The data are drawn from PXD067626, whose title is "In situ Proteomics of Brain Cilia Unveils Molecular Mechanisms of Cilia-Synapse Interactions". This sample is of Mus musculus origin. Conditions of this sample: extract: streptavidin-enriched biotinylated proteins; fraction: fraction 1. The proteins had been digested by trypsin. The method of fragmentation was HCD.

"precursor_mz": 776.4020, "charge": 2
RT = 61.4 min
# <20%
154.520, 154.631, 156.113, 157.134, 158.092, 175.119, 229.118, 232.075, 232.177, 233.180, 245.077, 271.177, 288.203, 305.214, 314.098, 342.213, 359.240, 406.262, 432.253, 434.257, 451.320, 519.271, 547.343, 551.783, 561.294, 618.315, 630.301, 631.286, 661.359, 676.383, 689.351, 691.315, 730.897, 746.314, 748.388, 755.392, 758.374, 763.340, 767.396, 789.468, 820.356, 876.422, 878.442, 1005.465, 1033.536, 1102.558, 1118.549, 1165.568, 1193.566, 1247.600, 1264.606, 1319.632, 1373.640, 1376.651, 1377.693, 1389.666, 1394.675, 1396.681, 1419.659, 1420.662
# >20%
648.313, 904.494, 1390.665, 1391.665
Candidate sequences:
1. (+304.21)-ELELDEC(+57.02)ALR [0.99]
PTMs: a TMTpro tag on the N-terminus and carbamidomethylation on C7; Molecular formula: C59[13C]7H111N15[15N]2O23S; Calculated mass: 1550.7935 Da; Explained intensity: 40%; Taxon: Mus musculus; Measured neutral mass: 1550.789 Da; Order not fixed by the main ion series: none
Explained peaks: y1 175.119 | y2 288.203 | y3 359.240 | y4 519.271 | y5 648.313 | y6 763.340 | y7 876.422 | y8 1005.465 | y9 1118.549 | b1 434.257 | b2 547.343 | b3 676.383 | b4 789.468 | b5 904.494 | b6 1033.536 | b7 1193.566 | b8 1264.606 | b9 1377.693 | y1-NH3 158.092 | y2-NH3 271.177 | y3-NH3 342.213 | y5-H2O 630.301 | y5-NH3 631.286 | y6-NH3 746.314 | a1 406.262 | a7 1165.568 | precursor-H2O++ 767.396 | cleaved tag 305.214